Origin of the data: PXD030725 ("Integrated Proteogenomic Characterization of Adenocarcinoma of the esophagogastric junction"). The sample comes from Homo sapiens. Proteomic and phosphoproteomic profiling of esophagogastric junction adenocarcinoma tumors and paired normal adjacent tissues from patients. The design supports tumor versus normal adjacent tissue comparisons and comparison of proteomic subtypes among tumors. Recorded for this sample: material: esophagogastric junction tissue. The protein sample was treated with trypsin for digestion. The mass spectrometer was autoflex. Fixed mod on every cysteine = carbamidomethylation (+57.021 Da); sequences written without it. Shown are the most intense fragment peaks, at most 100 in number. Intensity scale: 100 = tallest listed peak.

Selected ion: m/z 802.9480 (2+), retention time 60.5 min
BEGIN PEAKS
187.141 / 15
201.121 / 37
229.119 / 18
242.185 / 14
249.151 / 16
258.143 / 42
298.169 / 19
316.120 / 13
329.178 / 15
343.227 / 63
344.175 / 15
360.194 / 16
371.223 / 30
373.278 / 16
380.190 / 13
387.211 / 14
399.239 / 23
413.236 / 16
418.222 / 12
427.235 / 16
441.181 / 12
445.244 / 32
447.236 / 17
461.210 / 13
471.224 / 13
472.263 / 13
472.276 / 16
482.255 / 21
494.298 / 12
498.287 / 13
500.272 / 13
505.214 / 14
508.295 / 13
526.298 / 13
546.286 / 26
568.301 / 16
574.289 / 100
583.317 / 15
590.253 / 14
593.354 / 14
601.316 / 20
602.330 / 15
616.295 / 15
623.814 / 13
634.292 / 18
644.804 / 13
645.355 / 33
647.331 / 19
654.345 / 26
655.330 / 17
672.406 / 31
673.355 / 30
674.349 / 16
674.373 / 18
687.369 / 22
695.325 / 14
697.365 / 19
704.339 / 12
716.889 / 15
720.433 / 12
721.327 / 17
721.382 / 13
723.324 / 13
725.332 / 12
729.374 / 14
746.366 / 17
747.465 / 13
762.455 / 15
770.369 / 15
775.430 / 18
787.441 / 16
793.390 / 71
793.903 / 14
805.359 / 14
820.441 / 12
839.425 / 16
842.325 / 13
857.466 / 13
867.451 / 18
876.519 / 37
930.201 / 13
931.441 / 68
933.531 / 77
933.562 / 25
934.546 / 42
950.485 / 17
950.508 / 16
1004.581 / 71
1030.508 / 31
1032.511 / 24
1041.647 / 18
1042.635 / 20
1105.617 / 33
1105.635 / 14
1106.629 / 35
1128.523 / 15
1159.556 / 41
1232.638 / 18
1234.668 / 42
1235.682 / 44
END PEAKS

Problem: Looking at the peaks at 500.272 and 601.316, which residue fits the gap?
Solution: The gap comes to 101.044. The residue that fits is threonine (T), residue mass 101.048.

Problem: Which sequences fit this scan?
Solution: {"SLGIETAGGVM[Oxidation]TVLIK": "confident"}

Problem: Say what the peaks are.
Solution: {"201.121": "b2", "242.185": "y2-H2O", "258.143": "b3", "371.223": "b4", "373.278": "y3", "413.236": "internal LGIE", "472.276": "a5", "482.255": "b5-H2O", "500.272": "b5", "583.317": "b6-H2O", "601.316": "b6", "654.345": "b7-H2O", "674.373": "y13++", "720.433": "y6", "729.374": "b8", "867.451": "b10-H2O", "876.519": "y8", "933.531": "y9", "1004.581": "y10", "1032.511": "b11", "1105.635": "y11", "1232.638": "b13", "1234.668": "y12", "1235.682": "y12 13C"}